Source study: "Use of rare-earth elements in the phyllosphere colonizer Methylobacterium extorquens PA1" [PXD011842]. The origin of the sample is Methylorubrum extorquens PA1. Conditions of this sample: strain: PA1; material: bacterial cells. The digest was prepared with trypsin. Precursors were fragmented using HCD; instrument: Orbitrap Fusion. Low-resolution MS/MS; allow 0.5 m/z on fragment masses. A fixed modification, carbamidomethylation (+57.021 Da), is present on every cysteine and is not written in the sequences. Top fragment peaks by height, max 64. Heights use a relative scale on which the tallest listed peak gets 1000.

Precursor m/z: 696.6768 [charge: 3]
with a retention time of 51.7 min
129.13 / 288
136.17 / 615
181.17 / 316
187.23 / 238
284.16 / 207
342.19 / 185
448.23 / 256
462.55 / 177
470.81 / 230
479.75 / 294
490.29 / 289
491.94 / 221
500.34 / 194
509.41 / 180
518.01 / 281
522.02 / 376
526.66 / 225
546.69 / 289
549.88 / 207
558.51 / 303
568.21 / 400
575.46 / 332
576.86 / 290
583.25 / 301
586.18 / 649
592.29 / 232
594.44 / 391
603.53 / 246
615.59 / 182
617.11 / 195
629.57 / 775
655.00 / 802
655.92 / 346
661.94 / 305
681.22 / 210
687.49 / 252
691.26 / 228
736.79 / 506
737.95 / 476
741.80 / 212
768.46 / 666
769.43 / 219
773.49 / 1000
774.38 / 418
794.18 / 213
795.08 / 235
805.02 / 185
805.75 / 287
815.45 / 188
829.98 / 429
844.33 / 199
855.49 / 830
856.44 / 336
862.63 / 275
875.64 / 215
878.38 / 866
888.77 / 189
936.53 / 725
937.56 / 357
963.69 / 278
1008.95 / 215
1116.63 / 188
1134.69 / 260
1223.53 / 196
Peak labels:
- a1, 129.13
- imm. Y, 136.17
- y5++, 284.16
- b4, 490.29
- b10++, 568.21
- y11++, 576.86
- y6, 681.22
- y7, 768.46
- y7 isotope, 769.43
- b7, 773.49
- b7 isotope, 774.38
- y8, 855.49
- y8 isotope, 856.44
- b8, 936.53
- b8 isotope, 937.56
- b10-H2O, 1116.63
- b10, 1134.69
Ranked matches:
  RYGLPADYPTVSSNYSAAR, 99%
Calculated monoisotopic mass: 2087.0072 Da; Precursor mass error: +0.6 ppm; Backbone bonds with an ion: 8 of 18; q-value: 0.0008; Neutral mass: 2087.009 Da; Residues whose order the peaks leave open: R1-L4, P5-D7, P9-T10, Y15-R19